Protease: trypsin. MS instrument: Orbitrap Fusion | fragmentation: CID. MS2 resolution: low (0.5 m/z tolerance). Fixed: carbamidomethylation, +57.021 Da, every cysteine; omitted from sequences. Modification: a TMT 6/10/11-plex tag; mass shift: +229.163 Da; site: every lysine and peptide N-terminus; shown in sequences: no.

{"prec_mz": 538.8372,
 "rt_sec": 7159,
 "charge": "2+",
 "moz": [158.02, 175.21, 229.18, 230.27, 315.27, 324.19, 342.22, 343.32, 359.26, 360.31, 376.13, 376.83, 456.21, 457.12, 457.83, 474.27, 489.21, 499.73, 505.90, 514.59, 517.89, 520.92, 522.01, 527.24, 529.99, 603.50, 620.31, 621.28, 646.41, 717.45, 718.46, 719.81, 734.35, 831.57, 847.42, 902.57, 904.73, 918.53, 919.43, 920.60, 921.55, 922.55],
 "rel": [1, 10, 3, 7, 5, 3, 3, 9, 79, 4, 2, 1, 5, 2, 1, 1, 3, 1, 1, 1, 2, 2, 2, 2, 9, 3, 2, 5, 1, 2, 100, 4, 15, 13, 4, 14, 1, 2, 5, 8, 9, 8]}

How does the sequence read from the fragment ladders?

The precursor is at m/z 538.8372, its charge is 2+, and its neutral mass is 1075.660 Da.

Reading the y ions from the C-terminus, with water plus a proton (19.018) as the start:
y1 175.21: +156.19 = R
y3 359.26: +184.05 = perhaps A + L/I, or P + S (order unknown)
y5 621.28: +262.02 = perhaps D + F, or D + M(+15.99), or M + M, or V + Y (order unknown)
y6 734.35: +113.07 = L/I
Difference between MH+ and the last y ion: 342.32 = L/I with the terminal +229.16

The b ladder begins at 1.007 (a proton) and is read from the N-terminus:
b1 343.32: +342.31 = L/I with the terminal +229.16
b3 603.50: +260.18 = perhaps E + M, or F + L/I, or L/I + M(+15.99), or P + Y (order unknown)
b4 718.46: +114.96 = D
b5 831.57: +113.11 = L/I
b6 902.57: +71.00 = A
Gap between the last b ion and the whole peptide (MH+, less water): 156.09 = R

b 603.50 plus y 621.28 differs from the neutral mass plus two protons by 147.11 = F

The peptide in the match is IIFDLAR, at 1075.659 Da by calculation. The ladders do not distinguish L from I.

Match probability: 99%
Identified fragments: b4 at 718.46, y3 at 359.26, y6 at 734.35, b6 at 902.57, b5 at 831.57, y1 at 175.21, b1 at 343.32, prec-H2O^2+ at 529.99, y5 at 621.28, a1 at 315.27, y3 iso1 at 360.31, y2-NH3 at 229.18, b3 at 603.50, y3-NH3 at 342.22